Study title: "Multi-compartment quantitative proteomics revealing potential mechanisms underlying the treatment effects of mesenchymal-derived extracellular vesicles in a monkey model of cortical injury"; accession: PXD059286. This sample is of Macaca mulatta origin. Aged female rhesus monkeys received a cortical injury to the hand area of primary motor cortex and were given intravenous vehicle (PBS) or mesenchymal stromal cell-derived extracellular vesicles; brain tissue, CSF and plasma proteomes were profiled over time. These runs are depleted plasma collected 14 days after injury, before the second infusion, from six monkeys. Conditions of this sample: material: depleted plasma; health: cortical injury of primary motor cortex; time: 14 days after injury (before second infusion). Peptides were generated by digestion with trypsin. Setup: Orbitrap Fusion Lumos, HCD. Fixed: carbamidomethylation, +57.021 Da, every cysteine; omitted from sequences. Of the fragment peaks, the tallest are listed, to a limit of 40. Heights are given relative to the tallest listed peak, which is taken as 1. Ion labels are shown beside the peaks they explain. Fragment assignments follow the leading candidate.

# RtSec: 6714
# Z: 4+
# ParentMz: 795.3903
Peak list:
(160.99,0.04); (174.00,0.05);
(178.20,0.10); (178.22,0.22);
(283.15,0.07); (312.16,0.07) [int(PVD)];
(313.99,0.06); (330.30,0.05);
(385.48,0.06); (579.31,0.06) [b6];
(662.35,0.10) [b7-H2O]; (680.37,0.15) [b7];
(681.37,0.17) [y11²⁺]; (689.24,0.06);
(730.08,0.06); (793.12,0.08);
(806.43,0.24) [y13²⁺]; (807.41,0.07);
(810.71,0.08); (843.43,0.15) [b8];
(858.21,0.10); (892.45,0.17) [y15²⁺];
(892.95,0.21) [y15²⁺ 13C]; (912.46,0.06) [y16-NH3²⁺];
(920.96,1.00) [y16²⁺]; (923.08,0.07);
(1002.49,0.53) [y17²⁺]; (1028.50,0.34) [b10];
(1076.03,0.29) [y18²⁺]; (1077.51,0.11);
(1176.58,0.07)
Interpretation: VPVDPATYGQFYGGDSYIILYNYRHGGR
Certainty: 90%
Molecular formula: C147H208N38O42 | Calculated mass: 3177.5308 Da | Error: +0.4 ppm | Backbone bonds with an ion: 9 of 27 | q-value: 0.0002 | Order not shown by the fragments: V1-A6, G9-Q10, G14-D15, S16-Y17, I18-R28